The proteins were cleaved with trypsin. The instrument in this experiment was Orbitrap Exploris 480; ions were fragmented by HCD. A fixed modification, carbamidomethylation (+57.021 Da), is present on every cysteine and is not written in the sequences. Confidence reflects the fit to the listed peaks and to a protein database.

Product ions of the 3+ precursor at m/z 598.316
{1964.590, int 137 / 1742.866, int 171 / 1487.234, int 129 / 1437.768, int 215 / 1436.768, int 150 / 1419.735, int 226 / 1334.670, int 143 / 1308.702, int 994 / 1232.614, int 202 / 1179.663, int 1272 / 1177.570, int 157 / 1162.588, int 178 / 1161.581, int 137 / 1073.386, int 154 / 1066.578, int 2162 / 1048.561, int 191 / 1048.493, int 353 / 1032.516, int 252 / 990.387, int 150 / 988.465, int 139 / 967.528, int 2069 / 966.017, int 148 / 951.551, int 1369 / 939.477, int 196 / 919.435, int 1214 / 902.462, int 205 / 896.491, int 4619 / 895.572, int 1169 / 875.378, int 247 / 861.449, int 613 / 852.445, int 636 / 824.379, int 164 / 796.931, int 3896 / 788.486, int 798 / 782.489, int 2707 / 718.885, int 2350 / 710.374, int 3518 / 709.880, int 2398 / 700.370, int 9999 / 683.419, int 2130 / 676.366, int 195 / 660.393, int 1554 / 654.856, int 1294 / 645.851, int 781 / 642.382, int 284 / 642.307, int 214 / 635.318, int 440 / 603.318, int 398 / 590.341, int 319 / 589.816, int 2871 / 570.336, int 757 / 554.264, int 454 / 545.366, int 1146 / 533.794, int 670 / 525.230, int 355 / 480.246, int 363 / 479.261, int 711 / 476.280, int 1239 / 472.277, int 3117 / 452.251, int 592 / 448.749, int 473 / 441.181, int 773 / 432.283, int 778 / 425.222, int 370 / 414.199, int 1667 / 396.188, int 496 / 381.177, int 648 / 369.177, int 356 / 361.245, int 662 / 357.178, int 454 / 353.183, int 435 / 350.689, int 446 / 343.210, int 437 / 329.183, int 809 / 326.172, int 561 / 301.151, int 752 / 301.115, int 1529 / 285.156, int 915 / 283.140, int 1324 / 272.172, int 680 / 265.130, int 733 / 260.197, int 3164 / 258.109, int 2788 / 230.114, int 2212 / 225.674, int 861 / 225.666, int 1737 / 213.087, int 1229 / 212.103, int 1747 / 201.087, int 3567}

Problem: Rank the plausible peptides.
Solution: {"AEGVQEIDYKDIATLK": 0.99}

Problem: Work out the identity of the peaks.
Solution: 201.087 [b2], 230.114 [a3], 258.109 [b3], 260.197 [y2], 285.156 [int(GVQ)], 329.183 [a4], 357.178 [b4], 361.245 [y3], 414.199 [int(EGVQ)], 432.283 [y4], 476.280 [y8^2+], 533.794 [y9^2+], 545.366 [y5], 590.341 [y10^2+], 642.382 [y6-H2O], 645.851 [y11-H2O^2+], 654.856 [y11^2+], 660.393 [y6], 709.880 [y12-H2O^2+], 710.374 [y12-NH3^2+], 718.885 [y12^2+], 788.486 [y7], 796.931 [y14^2+], 824.379 [b8-H2O], 852.445 [y15-H2O^2+], 861.449 [y15^2+], 951.551 [y8], 1048.561 [y9-H2O], 1066.578 [y9], 1179.663 [y10], 1308.702 [y11], 1419.735 [y12-NH3], 1436.768 [y12], 1437.768 [y12 M+1]

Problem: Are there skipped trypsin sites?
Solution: 1, on the C-terminal side of K10.

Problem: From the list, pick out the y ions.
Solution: y2, y3, y4, y5, y6, y7, y8, y9, y10, y11, y12, y14 and y15.

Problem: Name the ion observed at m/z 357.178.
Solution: m/z 357.178 is assigned as b4, that is, the first 4 residues (AEGV), charge 1+.